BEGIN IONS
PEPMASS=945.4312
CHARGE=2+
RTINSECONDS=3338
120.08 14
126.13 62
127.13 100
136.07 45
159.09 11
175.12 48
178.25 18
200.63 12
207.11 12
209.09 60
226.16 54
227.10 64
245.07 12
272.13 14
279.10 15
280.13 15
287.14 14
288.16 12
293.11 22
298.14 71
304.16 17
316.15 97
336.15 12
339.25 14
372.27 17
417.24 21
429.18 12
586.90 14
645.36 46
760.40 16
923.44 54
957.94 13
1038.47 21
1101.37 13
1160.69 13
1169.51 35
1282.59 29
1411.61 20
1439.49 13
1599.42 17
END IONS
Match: (+42.01)-TTAYELMDYDEVIER (prob. 0.99)
Precursor mass error: +4.1 ppm; Intensity explained: 54%; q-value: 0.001; From protein: Aspartyl/glutamyl-tRNA(Asn/Gln) amidotransferase subunit B (gatB, A0AA45L493); Organism: Actinosynnema pretiosum; Observed mass: 1888.848 Da; Residues whose order the peaks leave open: T1-A3, Y4-E5, Y9-D10, E11-V12
Marked peaks:
316.15: b3
298.14: b3-H2O
227.10: b2-H2O
923.44: y7
175.12: y1
645.36: y5
136.07: imm. Y
1169.51: y9
1282.59: y10
293.11: int(YE)
1038.47: y8
417.24: y3
304.16: y2
279.10: int(DY)
287.14: y2-NH3
336.15: int(TAY)
245.07: int(DE)
288.16: a3

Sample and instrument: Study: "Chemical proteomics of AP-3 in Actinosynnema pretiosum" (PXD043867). Sample organism: Actinosynnema pretiosum. Recorded for this sample: strain: ATCC 31280; material: mycelium cell lysate; genotype: wild type; extract: photoaffinity probe pull-down, streptavidin enrichment; tmt mix: dead-YNE control probe (126) and QG-YNE AP-3 probe (127). Peptides were generated by digestion with trypsin. MS instrument: Orbitrap Fusion Lumos | fragmentation: HCD.